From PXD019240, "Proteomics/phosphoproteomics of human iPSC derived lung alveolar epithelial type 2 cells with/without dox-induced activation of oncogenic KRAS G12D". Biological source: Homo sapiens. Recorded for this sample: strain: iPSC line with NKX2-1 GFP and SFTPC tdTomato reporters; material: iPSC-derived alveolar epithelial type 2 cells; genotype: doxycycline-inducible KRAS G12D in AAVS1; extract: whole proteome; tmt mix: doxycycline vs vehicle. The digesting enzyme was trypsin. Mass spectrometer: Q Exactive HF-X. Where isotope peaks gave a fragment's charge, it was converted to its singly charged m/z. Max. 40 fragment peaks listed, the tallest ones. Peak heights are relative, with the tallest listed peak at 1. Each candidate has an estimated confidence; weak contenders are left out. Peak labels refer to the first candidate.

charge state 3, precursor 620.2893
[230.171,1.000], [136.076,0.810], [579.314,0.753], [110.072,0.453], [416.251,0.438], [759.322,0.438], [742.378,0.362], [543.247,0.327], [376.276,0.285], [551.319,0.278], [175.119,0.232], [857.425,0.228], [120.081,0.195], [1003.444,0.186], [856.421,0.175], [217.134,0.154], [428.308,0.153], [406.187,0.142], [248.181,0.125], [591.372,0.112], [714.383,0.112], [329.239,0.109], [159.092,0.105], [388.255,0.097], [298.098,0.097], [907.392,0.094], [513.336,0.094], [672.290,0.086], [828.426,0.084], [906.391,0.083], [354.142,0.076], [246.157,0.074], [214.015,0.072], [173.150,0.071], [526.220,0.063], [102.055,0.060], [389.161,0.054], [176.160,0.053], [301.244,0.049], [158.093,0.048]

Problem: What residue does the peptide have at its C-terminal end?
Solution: R, arginine.

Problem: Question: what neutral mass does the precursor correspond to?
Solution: 1857.846 Da, which is the difference m/z − 1.00728 multiplied by 3.

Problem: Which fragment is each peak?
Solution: 102.055 -> E immonium, 110.072 -> H immonium, 120.081 -> F immonium, 136.076 -> Y immonium, 158.093 -> y(1)-NH3, 159.092 -> W immonium, 175.119 -> y(1), 230.171 -> whole tag, 246.157 -> y(2), 298.098 -> int. HC(cam), 354.142 -> int. SEH, 388.255 -> a(1), 389.161 -> y(3)-NH3, 406.187 -> y(3), 416.251 -> b(1), 526.220 -> y(4)-NH3, 543.247 -> y(4), 551.319 -> a(2), 579.314 -> b(2), 672.290 -> y(5), 714.383 -> a(3), 742.378 -> b(3), 759.322 -> y(6), 828.426 -> a(4), 856.421 -> b(4), 906.391 -> y(7), 907.392 -> y(7) iso1, 1003.444 -> y(8)

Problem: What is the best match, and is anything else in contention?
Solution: (tmt)-WYYNPFSEHC(cam)AR
Confidence: firm, 99%
Could also be: -

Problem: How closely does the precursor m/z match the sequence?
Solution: m/z calculated: 620.2893. Resulting error: 0.0 ppm.

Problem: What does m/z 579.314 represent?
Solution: m/z 579.314, ion b(2), the first 2 residues (WY), charge 1+.

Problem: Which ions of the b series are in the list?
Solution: b1, b2, b3 and b4.